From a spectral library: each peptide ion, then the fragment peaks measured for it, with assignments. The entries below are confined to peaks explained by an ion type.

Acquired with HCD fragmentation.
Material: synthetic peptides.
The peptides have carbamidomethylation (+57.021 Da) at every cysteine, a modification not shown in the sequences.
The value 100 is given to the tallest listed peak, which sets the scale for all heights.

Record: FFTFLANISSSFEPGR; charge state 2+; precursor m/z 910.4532
120.081 (13) "Imm-F"; 185.130 (12) "internal LA"; 267.148 (23) "a2";
295.142 (24) "b2"; 329.192 (82) "y3"; 378.181 (18) "b3-H2O";
396.190 (28) "b3"; 458.233 (18) "y4"; 525.247 (20) "b4-H2O";
692.334 (15) "y6"; 779.367 (40) "y7"; 824.400 (12) "b7-NH3";
866.400 (100) "y8"; 901.439 (13) "parent-H2O^2"; 901.943 (25) "parent-NH3^2";
954.502 (21) "b8"; 979.485 (35) "y9"; 1093.522 (75) "y10";
1164.560 (85) "y11"; 1277.643 (30) "y12"; 1525.762 (22) "y14"
P(correct): 99%